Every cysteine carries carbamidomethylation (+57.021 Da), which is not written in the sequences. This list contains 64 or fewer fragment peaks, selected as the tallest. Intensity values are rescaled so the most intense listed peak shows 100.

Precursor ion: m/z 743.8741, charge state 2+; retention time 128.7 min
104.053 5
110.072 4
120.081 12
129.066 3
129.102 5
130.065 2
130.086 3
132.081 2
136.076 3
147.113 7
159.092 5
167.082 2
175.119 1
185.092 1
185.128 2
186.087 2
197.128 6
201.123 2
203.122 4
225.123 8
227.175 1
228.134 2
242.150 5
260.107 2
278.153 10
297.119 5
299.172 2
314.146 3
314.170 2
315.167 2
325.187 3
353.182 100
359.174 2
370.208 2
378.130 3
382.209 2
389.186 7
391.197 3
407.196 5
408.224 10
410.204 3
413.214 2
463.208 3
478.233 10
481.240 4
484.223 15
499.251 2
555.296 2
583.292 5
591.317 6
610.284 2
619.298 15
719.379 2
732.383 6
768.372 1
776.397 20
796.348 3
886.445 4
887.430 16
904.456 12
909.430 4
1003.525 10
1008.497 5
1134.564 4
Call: [-17.0265]-QLQMVQGQLAEMK
Match confidence: 99%
Bond coverage: 11 of 12
Protein match: Myosin-9 (LOC127357124, A0A8C4IEE6)
Neutral mass: 1485.734 Da
Residues the ladder does not order: Q1-L2
Annotated peaks:
104.053	imm M
129.102	y1-H2O
130.086	y1-NH3
147.113	y1
185.128	LA internal
186.087	QG internal
197.128	a2
225.123	b2
228.134	VQ internal
242.150	LQ internal
260.107	QM internal
278.153	y2
299.172	GQL internal
314.146	QGQ internal
314.170	LAE internal
325.187	a3
353.182	b3
359.174	QMV internal
370.208	GQLA internal
389.186	y3-H2O
407.196	y3
413.214	VQGQ internal
478.233	y4
484.223	b4
555.296	a5
583.292	b5
591.317	y5
719.379	y6
768.372	b7
776.397	y7
886.445	y8-H2O
887.430	y8-NH3
904.456	y8
1003.525	y9
1134.564	y10

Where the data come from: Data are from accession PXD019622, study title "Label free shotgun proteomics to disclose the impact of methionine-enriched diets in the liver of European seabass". Species sampled: Dicentrarchus labrax. Experimental condition: material: liver; time: 85 days of feeding. Proteolytic enzyme: trypsin. Instrument for these spectra: Q Exactive.